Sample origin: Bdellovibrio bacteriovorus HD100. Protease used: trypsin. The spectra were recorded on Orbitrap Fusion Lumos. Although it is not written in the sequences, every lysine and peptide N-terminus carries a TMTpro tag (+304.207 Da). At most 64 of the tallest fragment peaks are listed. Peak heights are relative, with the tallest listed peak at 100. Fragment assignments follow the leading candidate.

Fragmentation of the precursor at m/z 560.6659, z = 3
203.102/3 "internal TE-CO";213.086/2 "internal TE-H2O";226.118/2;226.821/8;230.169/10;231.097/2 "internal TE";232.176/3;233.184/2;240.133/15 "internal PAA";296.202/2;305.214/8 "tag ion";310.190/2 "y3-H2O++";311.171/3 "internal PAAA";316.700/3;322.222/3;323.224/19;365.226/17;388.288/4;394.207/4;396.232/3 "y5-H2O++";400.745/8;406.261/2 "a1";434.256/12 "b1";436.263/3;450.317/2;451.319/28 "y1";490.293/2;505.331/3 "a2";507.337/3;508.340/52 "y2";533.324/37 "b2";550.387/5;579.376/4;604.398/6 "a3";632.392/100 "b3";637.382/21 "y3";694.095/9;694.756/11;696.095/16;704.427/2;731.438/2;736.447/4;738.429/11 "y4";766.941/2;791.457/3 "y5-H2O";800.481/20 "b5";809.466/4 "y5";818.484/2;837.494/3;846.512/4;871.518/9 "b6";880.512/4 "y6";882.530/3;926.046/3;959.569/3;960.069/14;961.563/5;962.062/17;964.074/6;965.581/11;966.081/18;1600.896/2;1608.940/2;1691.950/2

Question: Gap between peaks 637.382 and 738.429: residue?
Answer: The step is 101.047; threonine (T) has residue mass 101.048 and matches it.

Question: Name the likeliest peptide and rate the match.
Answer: EVVPAAATEGK
Est. probability: 99%